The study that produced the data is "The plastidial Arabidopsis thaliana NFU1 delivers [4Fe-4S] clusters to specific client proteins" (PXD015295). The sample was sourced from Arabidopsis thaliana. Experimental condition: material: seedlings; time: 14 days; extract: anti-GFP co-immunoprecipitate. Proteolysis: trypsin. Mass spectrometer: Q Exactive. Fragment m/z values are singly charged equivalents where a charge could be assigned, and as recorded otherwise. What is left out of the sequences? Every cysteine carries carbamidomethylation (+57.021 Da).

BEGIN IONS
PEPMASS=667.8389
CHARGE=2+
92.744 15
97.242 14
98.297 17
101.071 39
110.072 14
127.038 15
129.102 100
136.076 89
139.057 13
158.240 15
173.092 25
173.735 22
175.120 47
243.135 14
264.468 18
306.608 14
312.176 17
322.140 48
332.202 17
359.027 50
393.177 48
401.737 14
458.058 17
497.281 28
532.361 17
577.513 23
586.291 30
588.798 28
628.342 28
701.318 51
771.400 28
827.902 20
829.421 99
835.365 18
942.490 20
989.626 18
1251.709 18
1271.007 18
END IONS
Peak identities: y1 +R at 175.120; y6 at 586.291; y7 +D at 701.318; y8 +K at 829.421; y9 +I at 942.490; y11^2+ +YA at 588.798; b3 +SAY at 322.140; b4 +A at 393.177; Y immonium at 136.076
Match: SAYAIKDGAEGPR (confidence 99%)
Mods: none
Elemental formula: C57H91N17O20
Precursor error: +0.5 ppm
Explained intensity: 41%
Backbone bonds with an ion: 7 of 12
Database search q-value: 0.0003
Observed mass: 1333.663 Da
Residues whose order the peaks leave open: S1-A2, G8-P12